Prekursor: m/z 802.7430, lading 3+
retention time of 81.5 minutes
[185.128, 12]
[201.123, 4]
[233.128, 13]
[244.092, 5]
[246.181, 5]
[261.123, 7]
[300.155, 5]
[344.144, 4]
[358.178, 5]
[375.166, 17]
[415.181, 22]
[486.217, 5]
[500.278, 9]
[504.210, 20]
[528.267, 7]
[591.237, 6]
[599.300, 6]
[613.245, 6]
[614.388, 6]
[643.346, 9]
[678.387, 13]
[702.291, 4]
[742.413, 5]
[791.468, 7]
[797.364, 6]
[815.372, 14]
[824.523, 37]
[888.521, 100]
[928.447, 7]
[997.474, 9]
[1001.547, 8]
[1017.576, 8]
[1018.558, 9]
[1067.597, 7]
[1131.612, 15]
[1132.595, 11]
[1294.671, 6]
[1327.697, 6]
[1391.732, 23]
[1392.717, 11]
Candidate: LADDIASELSPYNEPIM[Oxidation]TALVK
Certainty: very high
PTMs: oxidation on M17 | Molecular formula: C106H172N24O37S | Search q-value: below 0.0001 | From protein: Importin N-terminal domain-containing protein (SMACR_03371, A0A8S8ZXC8) | Organism: Sordaria macrospora | Measured neutral mass: 2405.207 Da
Ion assignments:
y2 246.181
y6 678.387
y7 791.468
y8 888.521
y9 1017.576
y10 1131.612
y11 1294.671
y12 1391.732
b2 185.128
b3 300.155
b4 415.181
b5 528.267
b6 599.300
b8 815.372
y6-CH4SO 614.388
y8-CH4SO 824.523
y9-H2O^2 500.278
b8-H2O 797.364
b10-H2O 997.474
int(LS) 201.123
int(PY-CO) 233.128
int(NE) 244.092
int(PY) 261.123
int(DDI) 344.144
int(PIM[Oxidation]) 358.178
int(PYN) 375.166
int(PYNE) 504.210
int(PIM[Oxidation]TAL) 643.346

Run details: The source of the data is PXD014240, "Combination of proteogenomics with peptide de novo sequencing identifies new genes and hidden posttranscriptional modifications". The sample was prepared from Sordaria macrospora. Sample details: strain: R19027 (wild type); genotype: wild type; genome: PRJNA391581; material: mycelium; time: 7 days; medium: BMM liquid medium; method: trypsin digestion, pH 8. Digestion of the proteins employed trypsin.